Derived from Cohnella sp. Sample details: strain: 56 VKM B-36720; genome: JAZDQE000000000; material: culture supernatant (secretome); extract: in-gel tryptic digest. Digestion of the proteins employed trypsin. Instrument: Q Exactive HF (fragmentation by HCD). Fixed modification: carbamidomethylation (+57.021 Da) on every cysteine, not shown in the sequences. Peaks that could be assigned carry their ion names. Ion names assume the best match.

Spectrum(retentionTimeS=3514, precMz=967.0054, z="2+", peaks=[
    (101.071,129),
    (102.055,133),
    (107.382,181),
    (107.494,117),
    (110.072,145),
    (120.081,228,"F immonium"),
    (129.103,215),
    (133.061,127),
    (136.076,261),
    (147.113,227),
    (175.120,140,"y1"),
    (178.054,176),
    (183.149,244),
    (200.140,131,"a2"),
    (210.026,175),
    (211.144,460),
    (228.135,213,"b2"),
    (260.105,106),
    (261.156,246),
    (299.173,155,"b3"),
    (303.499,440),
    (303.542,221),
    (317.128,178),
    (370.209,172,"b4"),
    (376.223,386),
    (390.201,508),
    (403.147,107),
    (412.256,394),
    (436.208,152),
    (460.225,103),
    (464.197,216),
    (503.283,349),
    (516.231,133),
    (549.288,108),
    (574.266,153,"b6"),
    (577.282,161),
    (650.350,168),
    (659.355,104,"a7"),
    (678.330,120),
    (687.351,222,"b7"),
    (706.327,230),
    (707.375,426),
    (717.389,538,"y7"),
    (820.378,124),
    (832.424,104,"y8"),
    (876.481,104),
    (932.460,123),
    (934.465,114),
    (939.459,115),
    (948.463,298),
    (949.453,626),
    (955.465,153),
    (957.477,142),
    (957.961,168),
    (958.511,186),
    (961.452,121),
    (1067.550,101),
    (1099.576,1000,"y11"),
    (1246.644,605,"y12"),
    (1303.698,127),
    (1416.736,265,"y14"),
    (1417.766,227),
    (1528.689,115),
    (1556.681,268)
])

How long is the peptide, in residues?
19 amino acid residues.

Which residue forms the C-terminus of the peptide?
R = arginine.

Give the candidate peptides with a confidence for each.
NIAAM(ox)GIFPAVDPLASSSR (prob. 99%)

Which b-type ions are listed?
b2, b3, b4, b6 and b7.

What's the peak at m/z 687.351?
Peak m/z 687.351 -> b7: the first 7 residues (NIAAMGI), charge 1+.

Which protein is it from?
ATP synthase subunit beta (atpD, A0A3D9KC27, Cohnella phaseoli), residues 333 to 351; number of other genes with the same peptide: 1.